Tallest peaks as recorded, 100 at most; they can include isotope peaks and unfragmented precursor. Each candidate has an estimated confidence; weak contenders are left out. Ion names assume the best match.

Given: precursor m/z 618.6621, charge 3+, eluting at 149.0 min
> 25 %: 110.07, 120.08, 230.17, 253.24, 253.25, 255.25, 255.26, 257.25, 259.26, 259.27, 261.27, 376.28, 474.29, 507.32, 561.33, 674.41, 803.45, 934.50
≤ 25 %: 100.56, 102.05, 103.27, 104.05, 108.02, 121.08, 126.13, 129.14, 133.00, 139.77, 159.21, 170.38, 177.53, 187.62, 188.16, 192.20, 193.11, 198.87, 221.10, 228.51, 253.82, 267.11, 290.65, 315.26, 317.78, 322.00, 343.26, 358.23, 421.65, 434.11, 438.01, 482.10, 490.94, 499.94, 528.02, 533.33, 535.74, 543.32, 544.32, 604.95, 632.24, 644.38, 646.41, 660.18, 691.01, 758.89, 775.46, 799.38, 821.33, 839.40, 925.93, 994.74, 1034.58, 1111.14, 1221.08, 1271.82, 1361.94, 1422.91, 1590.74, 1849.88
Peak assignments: 376.28: y1; 507.32: y2; 644.38: y3; 343.26: b1; 474.29: b2; 561.33: b3; 674.41: b4; 803.45: b5; 934.50: b6; 543.32: b3-H2O; 315.26: a1; 533.33: a3; 646.41: a4; 775.46: a5; 267.11: internal-EH; 102.05: Imm-E; 104.05: Imm-M; 110.07: Imm-H; 120.08: Imm-F; 230.17: tag ion; 126.13: reporter ion; 129.14: reporter ion; 121.08: Imm-F 13C; 544.32: b3-H2O 13C
Candidate peptides:
* (tmt)-IMSIEMFEHMK(tmt), probability 0.99
Mods: a TMT 6/10/11-plex tag on the N-terminus and a TMT 6/10/11-plex tag on K11; Calculated monoisotopic mass: 1852.9655 Da; Explained intensity: 57%; Backbone bonds with an ion: 9 of 10; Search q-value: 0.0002

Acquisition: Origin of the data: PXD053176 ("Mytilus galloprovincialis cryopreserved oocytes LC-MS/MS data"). The specimen is from Mytilus galloprovincialis. Digestion of the proteins employed trypsin. Tandem mass spectra were obtained on LTQ Orbitrap Elite.